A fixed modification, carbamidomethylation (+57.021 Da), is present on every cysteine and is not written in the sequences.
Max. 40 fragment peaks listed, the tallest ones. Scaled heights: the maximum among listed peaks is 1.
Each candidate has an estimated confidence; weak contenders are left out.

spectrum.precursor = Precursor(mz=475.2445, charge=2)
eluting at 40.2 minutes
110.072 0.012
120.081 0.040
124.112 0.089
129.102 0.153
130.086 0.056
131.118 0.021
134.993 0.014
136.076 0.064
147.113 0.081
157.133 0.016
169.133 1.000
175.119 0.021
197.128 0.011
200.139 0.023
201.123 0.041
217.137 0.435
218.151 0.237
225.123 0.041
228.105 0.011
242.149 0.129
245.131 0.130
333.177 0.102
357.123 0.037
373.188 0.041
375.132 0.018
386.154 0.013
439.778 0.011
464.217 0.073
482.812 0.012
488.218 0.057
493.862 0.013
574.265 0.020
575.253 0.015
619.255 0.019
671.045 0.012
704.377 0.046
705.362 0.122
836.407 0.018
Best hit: LMLQMN(deam)AK [confident]
PTMs: deamidation on N6
Formula: C40H72N10O12S2
Calculated mass: 948.4773 Da
Mass error: -3.0 ppm
Share of listed intensity explained: 53%
Bond coverage: 6 of 7
From protein: M-phase phosphoprotein 6 (MPHOSPH6, Q99547)
Position in protein: 87-94
Species: Homo sapiens
Precursor neutral mass: 948.474 Da
Residues whose order the peaks leave open: L3-Q4
Assignments: y1-18 at 129.102, y1-17 at 130.086, y1 at 147.113, y2-18 at 200.139, y2-17 at 201.123, a2 at 217.137, y2 at 218.151, internal LQ at 242.149, b2 at 245.131, y3 at 333.177, internal MLQ at 373.188, internal QMN(deam) at 375.132, y4 at 464.217, internal LQMN(deam) at 488.218, y5-17 at 575.253, y6 at 705.362, y7 at 836.407

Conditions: The sample originates from Homo sapiens. The enzyme used for digestion was trypsin. Fragmented by HCD.